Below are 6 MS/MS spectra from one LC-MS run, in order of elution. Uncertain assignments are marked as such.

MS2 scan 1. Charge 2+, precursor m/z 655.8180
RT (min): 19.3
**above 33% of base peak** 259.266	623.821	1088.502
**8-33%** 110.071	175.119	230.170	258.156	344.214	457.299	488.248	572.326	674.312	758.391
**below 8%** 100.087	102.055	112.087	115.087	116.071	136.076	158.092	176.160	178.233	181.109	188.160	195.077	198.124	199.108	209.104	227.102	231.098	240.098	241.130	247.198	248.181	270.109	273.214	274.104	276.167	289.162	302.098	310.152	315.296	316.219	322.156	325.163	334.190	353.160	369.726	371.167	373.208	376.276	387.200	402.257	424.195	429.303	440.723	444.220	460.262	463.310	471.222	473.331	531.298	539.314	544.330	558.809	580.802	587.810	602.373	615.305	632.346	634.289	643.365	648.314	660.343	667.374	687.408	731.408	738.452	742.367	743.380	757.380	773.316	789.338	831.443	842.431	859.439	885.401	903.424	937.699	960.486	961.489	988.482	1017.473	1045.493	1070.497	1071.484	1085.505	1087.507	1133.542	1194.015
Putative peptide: (tmt)-NIDADTEM(ox)R with an M+1 precursor (confidence 99%)
Modified residues: a TMT 6/10/11-plex tag on the N-terminus and oxidation on M8; Intensity explained: 39%; Protein match: Flotillin-like protein FloA (floA, P54466); Order not fixed by the main ion series: none
Assigned peaks:
230.170	tag ion
258.156	y2-CH4SO
572.326	b3
758.391	b5
488.248	y4-CH4SO
175.119	y1
344.214	b1
674.312	y6-CH4SO
457.299	b2
961.489	a7 isotope
643.365	b4
988.482	b7
429.303	a2
859.439	b6
158.092	y1-NH3
316.219	a1
789.338	y7-CH4SO
831.443	a6
102.055	imm. E
544.330	a3
112.087	imm. R-NH3
960.486	a7
387.200	y3-CH4SO
322.156	y2
302.098	int. DAD

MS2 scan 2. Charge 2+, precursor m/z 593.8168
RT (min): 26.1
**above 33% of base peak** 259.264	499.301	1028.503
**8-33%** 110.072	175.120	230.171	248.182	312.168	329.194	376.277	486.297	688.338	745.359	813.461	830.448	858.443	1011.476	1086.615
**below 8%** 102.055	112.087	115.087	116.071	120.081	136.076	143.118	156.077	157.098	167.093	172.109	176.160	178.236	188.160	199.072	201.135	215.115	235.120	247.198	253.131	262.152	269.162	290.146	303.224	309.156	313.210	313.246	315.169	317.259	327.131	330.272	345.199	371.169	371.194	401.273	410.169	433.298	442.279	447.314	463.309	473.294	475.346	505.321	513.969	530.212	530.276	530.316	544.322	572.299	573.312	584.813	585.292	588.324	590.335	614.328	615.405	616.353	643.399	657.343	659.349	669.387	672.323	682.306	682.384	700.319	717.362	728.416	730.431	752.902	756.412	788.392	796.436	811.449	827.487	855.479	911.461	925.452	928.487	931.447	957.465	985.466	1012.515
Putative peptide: (tmt)-DK(succ)DGIPGR (confidence 90%)
Modified residues: a TMT 6/10/11-plex tag on the N-terminus and succinylation on K2; Intensity explained: 35%; Protein match: Large ribosomal subunit protein uL2 (rplB, P42919); Order not fixed by the main ion series: P6-G7
Assigned peaks:
499.301	y5
745.359	b4
230.171	tag ion
688.338	b3
830.448	a5
312.168	y3-NH3
175.120	y1
858.443	b5
329.194	y3
584.813	prec-H2O²⁺
1012.515	b7
573.312	b2
215.115	y2-NH3
112.087	imm. R-NH3
442.279	y4
717.362	a4
614.328	y6
345.199	b1

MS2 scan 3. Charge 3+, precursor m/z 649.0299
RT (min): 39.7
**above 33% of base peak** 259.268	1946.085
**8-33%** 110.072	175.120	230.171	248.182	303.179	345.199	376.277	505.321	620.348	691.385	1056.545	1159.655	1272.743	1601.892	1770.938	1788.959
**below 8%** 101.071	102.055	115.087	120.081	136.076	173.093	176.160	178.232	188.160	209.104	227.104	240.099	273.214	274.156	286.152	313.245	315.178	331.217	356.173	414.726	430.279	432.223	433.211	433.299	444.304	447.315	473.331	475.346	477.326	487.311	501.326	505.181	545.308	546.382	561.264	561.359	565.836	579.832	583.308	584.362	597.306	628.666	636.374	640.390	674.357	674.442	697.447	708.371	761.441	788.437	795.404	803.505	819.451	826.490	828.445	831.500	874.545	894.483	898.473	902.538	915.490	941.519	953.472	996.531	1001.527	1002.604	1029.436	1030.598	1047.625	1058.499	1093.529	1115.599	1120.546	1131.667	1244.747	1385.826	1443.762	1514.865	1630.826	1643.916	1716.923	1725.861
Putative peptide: (tmt)-N(deam)K(tmt)EAQQLIEEQR (confidence 90%)
Modified residues: a TMT 6/10/11-plex tag on the N-terminus, deamidation on N1 and a TMT 6/10/11-plex tag on K2; Intensity explained: 17%; Protein match: ATP synthase subunit b (atpF, P37814); Order not fixed by the main ion series: K2-E3
Assigned peaks:
230.171	tag ion
175.120	y1
345.199	b1
303.179	y2
1030.598	b5
579.832	b6²⁺
831.500	b3
902.538	b4
636.374	b7²⁺
803.505	a3
1002.604	a5
432.223	y3
101.071	imm. Q
898.473	y7-NH3
102.055	imm. E
561.264	y4
874.545	a4
286.152	y2-NH3
915.490	y7

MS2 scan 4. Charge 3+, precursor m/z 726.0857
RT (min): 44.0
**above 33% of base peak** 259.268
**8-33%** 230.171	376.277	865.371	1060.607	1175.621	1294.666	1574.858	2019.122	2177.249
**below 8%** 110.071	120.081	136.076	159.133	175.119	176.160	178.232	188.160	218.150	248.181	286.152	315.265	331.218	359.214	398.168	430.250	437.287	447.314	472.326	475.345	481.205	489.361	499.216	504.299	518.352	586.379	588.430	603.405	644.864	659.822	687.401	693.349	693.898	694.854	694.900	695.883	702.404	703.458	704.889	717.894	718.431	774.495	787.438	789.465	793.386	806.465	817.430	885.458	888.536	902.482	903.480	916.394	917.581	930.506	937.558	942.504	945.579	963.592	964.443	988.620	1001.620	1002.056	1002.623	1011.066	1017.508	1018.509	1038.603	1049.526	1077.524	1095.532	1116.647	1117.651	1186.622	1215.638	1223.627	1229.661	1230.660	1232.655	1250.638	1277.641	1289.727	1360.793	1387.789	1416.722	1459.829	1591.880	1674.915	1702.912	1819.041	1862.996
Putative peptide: (tmt)-EAGK(tmt)TN(deam)DLVADQVK(tmt) (confidence 99%)
Modified residues: a TMT 6/10/11-plex tag on the N-terminus, a TMT 6/10/11-plex tag on K4, deamidation on N6 and a TMT 6/10/11-plex tag on K14; Intensity explained: 24%; Protein match: Triosephosphate isomerase (tpiA, P27876); Order not fixed by the main ion series: G3-T5
Assigned peaks:
230.171	tag ion
376.277	y1
1060.607	b6
603.405	y3
359.214	b1
1387.789	b9
789.465	y5
475.345	y2
331.218	a1
718.431	y4
586.379	y3-NH3
430.250	b2
1116.647	y8
945.579	b5
888.536	y6
917.581	a5
644.864	b8²⁺
1001.620	y7

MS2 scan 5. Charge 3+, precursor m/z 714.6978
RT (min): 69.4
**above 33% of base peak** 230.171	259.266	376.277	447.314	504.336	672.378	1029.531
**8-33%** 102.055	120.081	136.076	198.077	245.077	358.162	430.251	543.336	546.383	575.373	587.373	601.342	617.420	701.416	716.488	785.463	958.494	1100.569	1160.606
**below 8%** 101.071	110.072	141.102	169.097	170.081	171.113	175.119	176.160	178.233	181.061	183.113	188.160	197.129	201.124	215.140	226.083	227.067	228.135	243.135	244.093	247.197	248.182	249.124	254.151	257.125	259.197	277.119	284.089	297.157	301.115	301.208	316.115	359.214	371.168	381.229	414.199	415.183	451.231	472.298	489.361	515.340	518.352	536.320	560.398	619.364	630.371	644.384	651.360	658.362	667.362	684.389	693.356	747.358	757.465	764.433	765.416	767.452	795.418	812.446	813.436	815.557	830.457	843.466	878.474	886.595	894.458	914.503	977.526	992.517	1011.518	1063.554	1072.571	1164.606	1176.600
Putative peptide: unidentified

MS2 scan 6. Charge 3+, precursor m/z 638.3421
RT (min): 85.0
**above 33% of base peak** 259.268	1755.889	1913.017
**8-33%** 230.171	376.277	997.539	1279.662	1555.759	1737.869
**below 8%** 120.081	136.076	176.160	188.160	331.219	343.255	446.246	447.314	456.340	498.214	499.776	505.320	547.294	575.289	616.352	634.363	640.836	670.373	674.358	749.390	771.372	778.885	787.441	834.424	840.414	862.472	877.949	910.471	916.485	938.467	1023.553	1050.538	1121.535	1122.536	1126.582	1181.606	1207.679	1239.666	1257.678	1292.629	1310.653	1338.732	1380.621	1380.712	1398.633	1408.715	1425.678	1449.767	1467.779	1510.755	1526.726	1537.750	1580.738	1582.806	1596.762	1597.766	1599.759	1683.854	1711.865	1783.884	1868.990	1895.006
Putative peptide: (tmt)-TDEVLEIIDEEK(tmt) + a sodium ion in place of a proton (+21.982 Da) (site open) (confidence 90%)
Protein match: Putative acetyltransferase YjbC (yjbC, O31601)
Assigned peaks:
1913.017	prec
230.171	tag ion
997.539	y6
1279.662	b9
376.277	y1
634.363	y3
1467.779	y10
446.246	b2
575.289	b3
1338.732	y9
916.485	b6
674.358	b4
505.320	y2
1239.666	y8
787.441	b5
1582.806	y11
1537.750	b11
1126.582	y7
1408.715	b10
616.352	y3-H2O
547.294	a3
331.219	b1
1380.712	a10
1449.767	y10-H2O
771.372	y4

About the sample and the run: The origin of the sample is Bacillus subtilis PY79. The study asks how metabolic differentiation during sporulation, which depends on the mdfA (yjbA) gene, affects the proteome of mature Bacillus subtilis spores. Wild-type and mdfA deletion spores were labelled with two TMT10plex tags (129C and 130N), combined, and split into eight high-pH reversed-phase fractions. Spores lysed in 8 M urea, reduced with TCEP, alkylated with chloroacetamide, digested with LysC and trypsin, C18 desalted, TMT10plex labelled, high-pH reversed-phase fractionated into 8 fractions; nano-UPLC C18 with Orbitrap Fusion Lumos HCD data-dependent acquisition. Experimental condition: strain: PY79; material: mature spores; extract: high pH reversed-phase peptide fraction; fraction: 1. enzyme=trypsin.